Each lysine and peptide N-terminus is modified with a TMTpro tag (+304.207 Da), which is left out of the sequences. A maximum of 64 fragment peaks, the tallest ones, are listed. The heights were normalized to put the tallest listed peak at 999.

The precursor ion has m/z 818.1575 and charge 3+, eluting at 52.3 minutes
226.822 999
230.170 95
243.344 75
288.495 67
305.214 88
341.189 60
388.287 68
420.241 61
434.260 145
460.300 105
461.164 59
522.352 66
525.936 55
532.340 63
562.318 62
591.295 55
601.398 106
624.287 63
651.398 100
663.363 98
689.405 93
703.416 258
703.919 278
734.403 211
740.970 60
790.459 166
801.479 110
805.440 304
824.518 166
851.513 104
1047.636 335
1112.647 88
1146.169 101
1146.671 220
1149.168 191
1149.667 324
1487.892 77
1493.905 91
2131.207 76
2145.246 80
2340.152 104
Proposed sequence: EQTAAPAKPVTVEAK
How sure: high, 99%
Formula: C91[13C]21H189N21[15N]6O32
Mass error: -0.5 ppm
Intensity explained: 41%
Bonds covered: 9 of 14
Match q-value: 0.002
Neutral mass: 2451.451 Da
Peptide ends: one end was not made by the enzyme
Stretches of unproven order: P6-K8, P9-V10, T11-V12, A14-K15
Assignments:
m/z 522.352: y2
m/z 651.398: y3
m/z 851.513: y5
m/z 1047.636: y7
m/z 824.518: y10(2+)
m/z 434.260: b1
m/z 562.318: b2
m/z 663.363: b3
m/z 734.403: b4
m/z 805.440: b5
m/z 703.416: b8(2+)
m/z 801.479: b10(2+)
m/z 601.398: int. PAK
m/z 305.214: intact tag
m/z 703.919: b8(2+) iso1

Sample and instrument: Protein digestion was performed with trypsin. MS used: Orbitrap Fusion Lumos.